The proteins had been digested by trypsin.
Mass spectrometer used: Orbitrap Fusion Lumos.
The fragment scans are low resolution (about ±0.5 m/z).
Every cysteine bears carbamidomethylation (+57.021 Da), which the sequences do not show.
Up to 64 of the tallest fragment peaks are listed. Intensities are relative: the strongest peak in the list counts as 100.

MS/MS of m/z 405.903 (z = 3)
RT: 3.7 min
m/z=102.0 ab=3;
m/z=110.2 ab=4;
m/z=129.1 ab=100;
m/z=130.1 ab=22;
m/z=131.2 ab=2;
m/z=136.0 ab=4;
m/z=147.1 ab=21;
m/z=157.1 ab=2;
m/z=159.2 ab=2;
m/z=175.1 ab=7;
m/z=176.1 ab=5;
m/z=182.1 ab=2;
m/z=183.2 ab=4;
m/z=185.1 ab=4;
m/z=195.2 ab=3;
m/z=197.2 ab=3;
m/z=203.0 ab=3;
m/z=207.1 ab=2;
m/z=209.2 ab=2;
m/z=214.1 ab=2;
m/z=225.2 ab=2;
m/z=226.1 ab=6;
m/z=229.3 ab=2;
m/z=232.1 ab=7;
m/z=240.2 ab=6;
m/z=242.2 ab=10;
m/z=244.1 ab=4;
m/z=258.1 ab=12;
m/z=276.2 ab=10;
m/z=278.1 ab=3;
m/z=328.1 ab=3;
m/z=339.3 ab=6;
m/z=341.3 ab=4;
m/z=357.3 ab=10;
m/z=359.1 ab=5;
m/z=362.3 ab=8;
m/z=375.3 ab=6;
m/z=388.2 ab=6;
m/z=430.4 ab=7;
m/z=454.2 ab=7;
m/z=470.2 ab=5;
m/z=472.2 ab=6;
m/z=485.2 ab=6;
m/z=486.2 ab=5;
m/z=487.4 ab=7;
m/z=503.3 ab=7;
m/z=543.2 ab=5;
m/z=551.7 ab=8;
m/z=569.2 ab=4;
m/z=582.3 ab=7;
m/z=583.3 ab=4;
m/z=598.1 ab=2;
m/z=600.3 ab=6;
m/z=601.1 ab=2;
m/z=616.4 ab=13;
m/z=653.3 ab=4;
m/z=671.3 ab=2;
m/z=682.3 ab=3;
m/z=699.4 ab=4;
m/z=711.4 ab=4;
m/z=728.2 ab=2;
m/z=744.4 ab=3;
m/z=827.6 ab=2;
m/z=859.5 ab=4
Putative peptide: LKDDKLQVEK [about even] or IKDDKLQVEK [about even]
Leucine and isoleucine cannot be told apart here.
Labelled peaks (top candidate):
129.1 → y1-H2O
147.1 → y1
242.2 → b2
258.1 → y2-H2O
276.2 → y2
375.3 → y3
430.4 → y7^2+
454.2 → b4-H2O
472.2 → b4
503.3 → y4
600.3 → b5
601.1 → b5 isotope
616.4 → y5
744.4 → y6
859.5 → y7